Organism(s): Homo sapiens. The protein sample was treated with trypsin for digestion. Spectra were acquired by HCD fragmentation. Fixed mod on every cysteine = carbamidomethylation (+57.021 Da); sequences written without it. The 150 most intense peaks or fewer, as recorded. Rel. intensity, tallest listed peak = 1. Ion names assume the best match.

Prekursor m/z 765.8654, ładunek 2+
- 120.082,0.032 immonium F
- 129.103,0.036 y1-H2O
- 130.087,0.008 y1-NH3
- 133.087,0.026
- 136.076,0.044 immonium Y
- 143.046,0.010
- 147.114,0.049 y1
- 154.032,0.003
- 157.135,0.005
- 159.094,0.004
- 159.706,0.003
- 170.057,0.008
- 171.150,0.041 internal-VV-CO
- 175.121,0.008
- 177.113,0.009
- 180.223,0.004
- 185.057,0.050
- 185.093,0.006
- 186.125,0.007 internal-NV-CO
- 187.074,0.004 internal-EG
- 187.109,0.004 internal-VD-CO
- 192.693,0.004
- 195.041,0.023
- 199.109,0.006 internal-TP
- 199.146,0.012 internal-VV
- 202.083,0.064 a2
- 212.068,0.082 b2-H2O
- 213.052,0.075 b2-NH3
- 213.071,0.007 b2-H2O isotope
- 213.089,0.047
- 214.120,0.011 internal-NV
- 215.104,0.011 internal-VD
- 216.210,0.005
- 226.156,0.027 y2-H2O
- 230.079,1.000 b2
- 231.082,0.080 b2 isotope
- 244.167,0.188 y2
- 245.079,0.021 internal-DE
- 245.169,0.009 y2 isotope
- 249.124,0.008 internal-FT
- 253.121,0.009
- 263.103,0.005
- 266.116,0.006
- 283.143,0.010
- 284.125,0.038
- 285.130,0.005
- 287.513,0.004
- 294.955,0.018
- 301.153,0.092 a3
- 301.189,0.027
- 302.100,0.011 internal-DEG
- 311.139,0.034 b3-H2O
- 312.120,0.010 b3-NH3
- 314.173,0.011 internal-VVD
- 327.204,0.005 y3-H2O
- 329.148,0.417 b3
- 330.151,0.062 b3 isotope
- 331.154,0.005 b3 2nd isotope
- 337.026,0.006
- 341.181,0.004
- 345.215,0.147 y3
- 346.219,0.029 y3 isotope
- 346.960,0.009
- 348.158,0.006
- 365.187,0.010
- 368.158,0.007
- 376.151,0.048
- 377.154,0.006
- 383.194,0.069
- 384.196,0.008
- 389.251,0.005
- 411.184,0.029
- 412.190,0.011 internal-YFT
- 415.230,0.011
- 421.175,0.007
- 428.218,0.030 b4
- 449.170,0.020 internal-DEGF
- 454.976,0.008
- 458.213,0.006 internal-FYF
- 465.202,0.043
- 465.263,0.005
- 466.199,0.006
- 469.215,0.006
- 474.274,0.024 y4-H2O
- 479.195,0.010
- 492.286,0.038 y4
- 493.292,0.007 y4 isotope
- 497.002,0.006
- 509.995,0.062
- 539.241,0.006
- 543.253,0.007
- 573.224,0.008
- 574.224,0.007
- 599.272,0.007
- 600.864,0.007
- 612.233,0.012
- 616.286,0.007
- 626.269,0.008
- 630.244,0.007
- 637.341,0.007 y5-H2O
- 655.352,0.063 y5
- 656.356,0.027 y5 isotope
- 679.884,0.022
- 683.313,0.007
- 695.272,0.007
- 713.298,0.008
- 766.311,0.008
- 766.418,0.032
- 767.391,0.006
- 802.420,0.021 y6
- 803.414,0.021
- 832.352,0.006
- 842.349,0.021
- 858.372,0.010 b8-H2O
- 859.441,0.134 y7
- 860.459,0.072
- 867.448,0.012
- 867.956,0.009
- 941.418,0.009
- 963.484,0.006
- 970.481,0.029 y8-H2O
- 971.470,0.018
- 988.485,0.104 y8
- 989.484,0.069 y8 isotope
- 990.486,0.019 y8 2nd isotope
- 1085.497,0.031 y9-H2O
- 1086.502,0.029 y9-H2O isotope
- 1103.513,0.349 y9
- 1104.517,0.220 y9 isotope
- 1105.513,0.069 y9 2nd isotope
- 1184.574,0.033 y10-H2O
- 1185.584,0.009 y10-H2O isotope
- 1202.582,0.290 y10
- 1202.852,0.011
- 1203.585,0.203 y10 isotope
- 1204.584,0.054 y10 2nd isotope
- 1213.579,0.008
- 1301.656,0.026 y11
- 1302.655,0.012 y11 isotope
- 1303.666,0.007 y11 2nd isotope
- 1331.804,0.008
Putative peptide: DNVVDEGFYFTPK 0.99
PTMs: none
Calculated monoisotopic mass: 1529.7038 Da
Matched intensity: 81%
Backbone bonds with an ion: 11 of 12
Species: Homo sapiens
Residues the ladder does not order: D1-N2